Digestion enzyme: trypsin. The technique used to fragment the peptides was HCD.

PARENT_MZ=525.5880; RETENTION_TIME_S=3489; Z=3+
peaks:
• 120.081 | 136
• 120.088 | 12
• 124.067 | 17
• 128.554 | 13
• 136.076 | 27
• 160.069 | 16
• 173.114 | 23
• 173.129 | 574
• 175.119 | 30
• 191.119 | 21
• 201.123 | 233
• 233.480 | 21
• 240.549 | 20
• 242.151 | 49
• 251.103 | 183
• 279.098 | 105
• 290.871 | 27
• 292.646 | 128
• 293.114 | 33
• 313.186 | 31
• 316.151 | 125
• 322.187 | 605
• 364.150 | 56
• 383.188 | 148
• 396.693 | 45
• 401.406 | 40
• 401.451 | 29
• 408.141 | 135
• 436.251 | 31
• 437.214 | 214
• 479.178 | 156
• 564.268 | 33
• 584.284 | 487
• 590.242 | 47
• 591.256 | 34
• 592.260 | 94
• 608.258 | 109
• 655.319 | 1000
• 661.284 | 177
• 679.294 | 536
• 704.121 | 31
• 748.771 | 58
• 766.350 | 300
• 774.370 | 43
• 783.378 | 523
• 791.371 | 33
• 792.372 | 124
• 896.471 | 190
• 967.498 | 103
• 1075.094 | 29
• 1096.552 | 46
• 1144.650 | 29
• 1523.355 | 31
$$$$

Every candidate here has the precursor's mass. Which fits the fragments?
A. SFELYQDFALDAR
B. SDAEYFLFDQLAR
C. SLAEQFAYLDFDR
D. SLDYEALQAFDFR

D, namely SLDYEALQAFDFR.

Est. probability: 99%
Labelled peaks:
y(1): 175.119
y(2): 322.187
y(3): 437.214
y(4): 584.284
y(4) 2+: 292.646
y(5): 655.319
y(6): 783.378
y(7): 896.471
y(8): 967.498
y(9): 1096.552
b(2): 201.123
b(3): 316.151
b(5): 608.258
b(6): 679.294
b(7): 792.372
y(6)-NH3: 766.350
y(6)-H2O 2+: 383.188
b(5)-H2O: 590.242
b(6)-H2O: 661.284
b(7)-H2O: 774.370
a(2): 173.129
int. LQ: 242.151
int. DY-CO: 251.103
int. DY: 279.098
int. YE: 293.114
int. ALQ: 313.186
int. YEA: 364.150
int. DYE: 408.141
int. DYEA: 479.178
F immonium: 120.081
Y immonium: 136.076